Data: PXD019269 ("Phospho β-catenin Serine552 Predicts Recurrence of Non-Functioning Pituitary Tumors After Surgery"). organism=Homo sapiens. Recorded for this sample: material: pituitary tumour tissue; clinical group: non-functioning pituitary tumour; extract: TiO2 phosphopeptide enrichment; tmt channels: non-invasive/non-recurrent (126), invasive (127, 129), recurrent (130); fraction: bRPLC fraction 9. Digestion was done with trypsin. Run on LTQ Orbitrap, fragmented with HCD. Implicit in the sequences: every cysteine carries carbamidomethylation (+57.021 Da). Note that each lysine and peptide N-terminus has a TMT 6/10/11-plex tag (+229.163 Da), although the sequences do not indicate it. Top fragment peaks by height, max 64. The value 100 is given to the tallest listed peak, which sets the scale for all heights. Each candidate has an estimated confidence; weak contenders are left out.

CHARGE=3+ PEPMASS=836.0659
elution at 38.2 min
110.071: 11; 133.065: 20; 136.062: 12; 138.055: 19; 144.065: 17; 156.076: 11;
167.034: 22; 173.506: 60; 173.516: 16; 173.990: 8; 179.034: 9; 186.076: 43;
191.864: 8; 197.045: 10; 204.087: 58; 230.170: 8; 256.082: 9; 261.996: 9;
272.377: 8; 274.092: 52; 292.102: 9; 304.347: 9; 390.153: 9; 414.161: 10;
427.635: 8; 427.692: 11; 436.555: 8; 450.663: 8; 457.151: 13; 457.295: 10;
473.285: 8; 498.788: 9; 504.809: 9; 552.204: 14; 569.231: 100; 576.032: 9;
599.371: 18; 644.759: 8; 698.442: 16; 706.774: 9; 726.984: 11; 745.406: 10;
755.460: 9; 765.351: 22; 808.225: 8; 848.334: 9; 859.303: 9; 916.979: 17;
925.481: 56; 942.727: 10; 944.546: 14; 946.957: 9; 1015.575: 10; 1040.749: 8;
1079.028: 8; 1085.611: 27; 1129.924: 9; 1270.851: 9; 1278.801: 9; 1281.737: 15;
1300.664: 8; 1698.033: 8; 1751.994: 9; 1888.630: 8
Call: VQAAVGTSAAPVPSDNH and O-linked sugar of composition HexNAc1Hex1NeuAc1 (+656.228 Da), position not fixed by the fragments
Estimated confidence: fairly confident
Fragment ions:
110.071: 11 = immonium H; 133.065: 20 = unassigned; 136.062: 12 = unassigned; 138.055: 19 = oxonium HexNAc fragment; 144.065: 17 = oxonium HexNAc fragment; 156.076: 11 = y1;
167.034: 22 = unassigned; 173.506: 60 = unassigned; 173.516: 16 = unassigned; 173.990: 8 = unassigned; 179.034: 9 = unassigned; 186.076: 43 = oxonium HexNAc-H2O;
191.864: 8 = unassigned; 197.045: 10 = unassigned; 204.087: 58 = oxonium HexNAc; 230.170: 8 = whole tag; 256.082: 9 = unassigned; 261.996: 9 = unassigned;
272.377: 8 = unassigned; 274.092: 52 = oxonium NeuAc-H2O; 292.102: 9 = oxonium NeuAc; 304.347: 9 = unassigned; 390.153: 9 = unassigned; 414.161: 10 = int. PSDN;
427.635: 8 = unassigned; 427.692: 11 = unassigned; 436.555: 8 = unassigned; 450.663: 8 = unassigned; 457.151: 13 = unassigned; 457.295: 10 = b2;
473.285: 8 = unassigned; 498.788: 9 = unassigned; 504.809: 9 = unassigned; 552.204: 14 = y5-NH3; 569.231: 100 = y5; 576.032: 9 = unassigned;
599.371: 18 = b4; 644.759: 8 = unassigned; 698.442: 16 = b5; 706.774: 9 = unassigned; 726.984: 11 = unassigned; 745.406: 10 = unassigned;
755.460: 9 = b6; 765.351: 22 = y7; 808.225: 8 = unassigned; 848.334: 9 = unassigned; 859.303: 9 = unassigned; 916.979: 17 = unassigned;
925.481: 56 = Y0++; 942.727: 10 = unassigned; 944.546: 14 = unassigned; 946.957: 9 = unassigned; 1015.575: 10 = unassigned; 1040.749: 8 = unassigned;
1079.028: 8 = unassigned; 1085.611: 27 = b10; 1129.924: 9 = unassigned; 1270.851: 9 = unassigned; 1278.801: 9 = unassigned; 1281.737: 15 = b12;
1300.664: 8 = unassigned; 1698.033: 8 = unassigned; 1751.994: 9 = unassigned; 1888.630: 8 = unassigned